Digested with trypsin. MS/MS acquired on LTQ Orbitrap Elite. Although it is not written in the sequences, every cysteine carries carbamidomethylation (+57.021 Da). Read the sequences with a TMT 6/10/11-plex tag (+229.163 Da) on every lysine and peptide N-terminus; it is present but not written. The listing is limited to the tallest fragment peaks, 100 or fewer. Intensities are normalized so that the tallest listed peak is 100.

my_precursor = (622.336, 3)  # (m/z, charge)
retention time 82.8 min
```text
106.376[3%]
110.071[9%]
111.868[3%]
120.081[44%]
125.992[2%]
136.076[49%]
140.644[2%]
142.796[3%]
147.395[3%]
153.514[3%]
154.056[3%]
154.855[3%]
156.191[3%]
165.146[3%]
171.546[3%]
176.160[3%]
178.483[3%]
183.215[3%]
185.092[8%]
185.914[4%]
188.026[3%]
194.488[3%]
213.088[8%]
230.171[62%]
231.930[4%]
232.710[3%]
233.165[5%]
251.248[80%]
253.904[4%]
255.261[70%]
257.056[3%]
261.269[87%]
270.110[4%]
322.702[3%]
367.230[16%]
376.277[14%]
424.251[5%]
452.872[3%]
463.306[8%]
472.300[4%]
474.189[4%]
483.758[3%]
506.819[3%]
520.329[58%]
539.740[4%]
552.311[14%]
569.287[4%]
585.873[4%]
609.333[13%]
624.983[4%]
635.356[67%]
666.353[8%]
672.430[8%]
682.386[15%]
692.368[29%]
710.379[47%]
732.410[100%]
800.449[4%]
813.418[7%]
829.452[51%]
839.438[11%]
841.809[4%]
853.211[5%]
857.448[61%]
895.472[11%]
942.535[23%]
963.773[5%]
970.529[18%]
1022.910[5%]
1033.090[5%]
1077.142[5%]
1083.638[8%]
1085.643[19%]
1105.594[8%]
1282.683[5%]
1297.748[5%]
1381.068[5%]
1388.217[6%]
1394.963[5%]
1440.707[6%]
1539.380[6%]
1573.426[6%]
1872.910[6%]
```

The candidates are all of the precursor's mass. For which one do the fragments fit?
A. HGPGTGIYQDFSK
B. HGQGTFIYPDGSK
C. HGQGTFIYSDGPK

B; HGQGTFIYPDGSK. The matched b and y ions number 4 for A, 13 for B and 10 for C.

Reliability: secure
Interpreted peaks:
110.071: imm(H)
120.081: imm(F)
136.076: imm(Y)
185.092: int PD-28
213.088: int PD
230.171: tag ion
270.110: int PDG
367.230: b1
376.277: y1
424.251: b2
463.306: y2
520.329: y3
552.311: b3
609.333: b4
635.356: y4
682.386: a5
692.368: b5-18
710.379: b5
732.410: y5
829.452: a6
839.438: b6-18
857.448: b6
895.472: y6
942.535: a7
970.529: b7